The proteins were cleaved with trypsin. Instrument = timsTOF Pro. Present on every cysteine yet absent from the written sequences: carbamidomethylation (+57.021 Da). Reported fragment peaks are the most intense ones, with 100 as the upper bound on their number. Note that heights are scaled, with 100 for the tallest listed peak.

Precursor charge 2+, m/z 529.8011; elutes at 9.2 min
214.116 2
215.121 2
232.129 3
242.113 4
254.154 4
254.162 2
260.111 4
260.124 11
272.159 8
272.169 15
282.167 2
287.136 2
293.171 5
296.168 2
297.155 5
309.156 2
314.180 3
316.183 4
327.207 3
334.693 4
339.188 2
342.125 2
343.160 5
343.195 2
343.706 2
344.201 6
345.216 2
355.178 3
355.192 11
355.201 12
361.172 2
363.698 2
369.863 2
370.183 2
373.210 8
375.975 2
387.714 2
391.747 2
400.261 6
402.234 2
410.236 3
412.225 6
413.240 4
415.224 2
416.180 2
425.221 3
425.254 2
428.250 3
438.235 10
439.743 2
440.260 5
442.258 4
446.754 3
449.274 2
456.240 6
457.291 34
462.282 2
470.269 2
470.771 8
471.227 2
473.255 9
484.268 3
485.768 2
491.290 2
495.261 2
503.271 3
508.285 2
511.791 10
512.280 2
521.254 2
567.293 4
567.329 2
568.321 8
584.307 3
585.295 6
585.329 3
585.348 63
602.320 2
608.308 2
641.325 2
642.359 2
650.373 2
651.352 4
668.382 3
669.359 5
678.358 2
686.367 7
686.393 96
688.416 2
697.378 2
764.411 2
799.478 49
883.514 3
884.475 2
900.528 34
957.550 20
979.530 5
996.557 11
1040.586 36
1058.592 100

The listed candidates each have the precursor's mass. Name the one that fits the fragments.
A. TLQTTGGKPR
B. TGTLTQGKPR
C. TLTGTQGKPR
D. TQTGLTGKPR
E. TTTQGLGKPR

B fits best.

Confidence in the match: 0.99
Annotated peaks: 272.169 = y2 +PR, 400.261 = y3 +K, 457.291 = y4 +G, 585.348 = y5 +Q, 293.171 = y5^2+, 686.393 = y6 +T, 343.706 = y6^2+, 799.478 = y7 +L, 900.528 = y8 +T, 957.550 = y9 +G, 260.124 = b3 +TGT, 373.210 = b4 +L, 602.320 = b6 +TQ, 884.475 = b9 +GKP, 254.162 = y2-H2O, 440.260 = y4-NH3, 568.321 = y5-NH3, 668.382 = y6-H2O, 669.359 = y6-NH3, 334.693 = y6-H2O^2+, 883.514 = y8-NH3, 442.258 = y8-NH3^2+, 470.269 = y9-H2O^2+, 470.771 = y9-NH3^2+, 242.113 = b3-H2O, 355.201 = b4-H2O, 456.240 = b5-H2O, 584.307 = b6-H2O, 585.295 = b6-NH3, 641.325 = b7-H2O, 232.129 = a3, 345.216 = a4, 1058.592 = p, 272.159 = GTL internal, 287.136 = TQG internal, 343.195 = LTQ internal